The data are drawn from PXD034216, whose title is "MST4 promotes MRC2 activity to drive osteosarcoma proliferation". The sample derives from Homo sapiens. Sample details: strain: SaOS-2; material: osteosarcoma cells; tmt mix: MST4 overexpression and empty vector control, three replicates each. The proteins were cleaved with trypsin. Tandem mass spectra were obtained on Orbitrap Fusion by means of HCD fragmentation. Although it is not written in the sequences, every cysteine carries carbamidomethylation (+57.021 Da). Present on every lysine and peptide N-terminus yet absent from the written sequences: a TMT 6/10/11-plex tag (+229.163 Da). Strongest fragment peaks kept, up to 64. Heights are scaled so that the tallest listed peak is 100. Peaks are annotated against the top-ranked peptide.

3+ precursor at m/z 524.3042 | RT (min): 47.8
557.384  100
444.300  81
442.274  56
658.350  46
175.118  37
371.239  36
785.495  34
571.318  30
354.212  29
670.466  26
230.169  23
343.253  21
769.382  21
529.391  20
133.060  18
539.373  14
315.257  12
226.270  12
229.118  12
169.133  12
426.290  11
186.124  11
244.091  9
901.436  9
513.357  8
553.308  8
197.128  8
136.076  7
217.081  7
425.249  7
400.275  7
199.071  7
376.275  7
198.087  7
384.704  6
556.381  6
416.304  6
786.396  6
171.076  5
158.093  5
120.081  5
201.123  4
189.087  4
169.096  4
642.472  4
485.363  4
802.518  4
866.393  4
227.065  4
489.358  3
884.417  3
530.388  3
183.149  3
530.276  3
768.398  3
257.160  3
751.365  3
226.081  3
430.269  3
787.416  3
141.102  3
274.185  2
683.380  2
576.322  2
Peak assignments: b3 (557.384), b2 (444.300), y4 (442.274), y6 (658.350), y1 (175.118), y3 (371.239), b5 (785.495), y5 (571.318), y3-NH3 (354.212), b4 (670.466), whole tag (230.169), b1 (343.253), y7-NH3 (769.382), a3 (529.391), b3-H2O (539.373), a1 (315.257), LD internal (229.118), PV-CO internal (169.133), b2-H2O (426.290), y3(2+) (186.124), DQ internal (244.091), y8 (901.436), y5-H2O (553.308), PV internal (197.128), SE internal (217.081), y4-NH3 (425.249), SE-H2O internal (199.071), y7-H2O(2+) (384.704), a2 (416.304), y1-NH3 (158.093), LD-CO internal (201.123), SE-CO internal (189.087), AP internal (169.096), a4 (642.472), y7-H2O (768.398), y2-NH3 (257.160), AP-CO internal (141.102), y2 (274.185)
Peptide matches: {"LTILDQSEAPVR": "99%"}
Modifications: only the fixed ones; Molecular formula: C66[13C]4H120N17[15N]O22; Calculated mass: 1569.8929 Da; Mass error: -1.4 ppm; Cleavages seen: 11 of 11; Species: Homo sapiens; Precursor neutral mass: 1569.891 Da; Residues whose order the peaks leave open: none